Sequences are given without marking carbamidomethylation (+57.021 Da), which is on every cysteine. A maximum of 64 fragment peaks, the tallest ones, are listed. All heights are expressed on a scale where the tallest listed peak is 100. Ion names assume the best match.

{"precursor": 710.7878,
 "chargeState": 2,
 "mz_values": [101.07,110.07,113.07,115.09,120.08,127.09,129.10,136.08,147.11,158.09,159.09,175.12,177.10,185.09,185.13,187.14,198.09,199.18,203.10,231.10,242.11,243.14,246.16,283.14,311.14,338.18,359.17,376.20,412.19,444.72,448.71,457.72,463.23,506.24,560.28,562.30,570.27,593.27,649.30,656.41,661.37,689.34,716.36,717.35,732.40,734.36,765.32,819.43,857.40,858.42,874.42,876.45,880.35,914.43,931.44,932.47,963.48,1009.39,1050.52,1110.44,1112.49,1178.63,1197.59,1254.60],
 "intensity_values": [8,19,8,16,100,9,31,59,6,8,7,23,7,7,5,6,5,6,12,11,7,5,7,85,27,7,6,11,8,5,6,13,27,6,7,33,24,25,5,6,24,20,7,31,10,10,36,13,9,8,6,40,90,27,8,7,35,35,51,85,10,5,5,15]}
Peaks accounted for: imm F = 120.08, imm Y = 136.08, y1-NH3 = 158.09, y1 = 175.12, TE-CO internal = 203.10, TE internal = 231.10, a2 = 283.14, b2 = 311.14, b3 = 412.19, y4 = 506.24, y5 = 593.27, y7 = 765.32, y8 = 880.35, y9 = 1009.39, y10 = 1110.44
Candidate: YFTEN(deam)GDSAMER, probability 99%
PTMs: deamidation on N5
Precursor mass error: -0.1 ppm
Share of listed intensity explained: 49%
Cleavages seen: 7 of 11
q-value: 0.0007
Protein match: Poly(A) polymerase I (pcnB, A0A7H8UKW4)
Position in protein: 291-302
Residues the ladder does not order: Y1-F2, G6-D7, A9-E11

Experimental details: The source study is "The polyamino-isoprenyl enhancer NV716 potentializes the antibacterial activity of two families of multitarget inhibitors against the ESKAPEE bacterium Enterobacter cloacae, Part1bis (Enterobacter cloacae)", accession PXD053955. The sample derives from Enterobacter cloacae. Recorded for this sample: strain: ATCC 23355; material: cell lysate; extract: streptavidin enrichment of click-labelled proteins. The enzyme used for digestion was trypsin. Instrument used: Q Exactive Plus. The peak lists were processed by MaxQuant, which moves fragments of known charge to their 1+ m/z.